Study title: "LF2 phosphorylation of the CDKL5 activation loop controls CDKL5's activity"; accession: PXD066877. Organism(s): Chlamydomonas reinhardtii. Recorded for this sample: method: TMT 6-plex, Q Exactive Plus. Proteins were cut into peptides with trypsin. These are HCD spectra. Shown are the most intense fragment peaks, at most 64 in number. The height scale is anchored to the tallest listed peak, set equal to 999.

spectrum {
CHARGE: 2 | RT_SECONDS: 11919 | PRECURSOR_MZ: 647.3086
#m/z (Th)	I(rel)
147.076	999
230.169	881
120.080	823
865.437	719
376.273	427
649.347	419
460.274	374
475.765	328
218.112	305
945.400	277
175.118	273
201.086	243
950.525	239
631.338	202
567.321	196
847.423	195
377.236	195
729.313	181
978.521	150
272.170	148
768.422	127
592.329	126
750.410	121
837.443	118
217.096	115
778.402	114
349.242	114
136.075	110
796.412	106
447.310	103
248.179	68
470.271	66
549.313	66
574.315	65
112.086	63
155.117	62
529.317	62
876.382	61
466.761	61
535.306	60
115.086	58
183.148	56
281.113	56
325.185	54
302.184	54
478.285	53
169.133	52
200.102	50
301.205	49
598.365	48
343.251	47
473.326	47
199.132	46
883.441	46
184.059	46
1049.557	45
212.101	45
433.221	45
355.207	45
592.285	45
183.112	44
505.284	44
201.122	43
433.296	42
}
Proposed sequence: (+229.16)-FTGGGFS(+79.97)LAQ (toss-up, 60%); or (+229.16)-FT(+79.97)GGGFSLAQ (toss-up, 40%)
Source protein: Cilia- and flagella-associated protein 58 central coiled coil domain-containing protein (CHLRE_13g584400v5, A8HUA7) | Protein positions: 859-868 | Species: Chlamydomonas reinhardtii | Measured neutral mass: 1292.603 Da
Interpreted peaks for the first candidate: {"Imm-F": 120.08, "y1": 147.08, "y2-H2O": 200.10, "y2-NH3": 201.09, "y2": 218.11, "cleaved tag": 230.17, "a1": 349.24, "b1": 377.24, "b2-H2O": 460.27, "b2": 478.29, "b3": 535.31, "b4-H2O": 574.32, "b4": 592.33, "b5-H2O": 631.34, "b5": 649.35, "a6": 768.42, "b6-H2O": 778.40, "b6": 796.41, "b7-H3PO4": 865.44, "b7-H2O": 945.40, "b8-H3PO4": 978.52, "b9-H3PO4": 1049.56}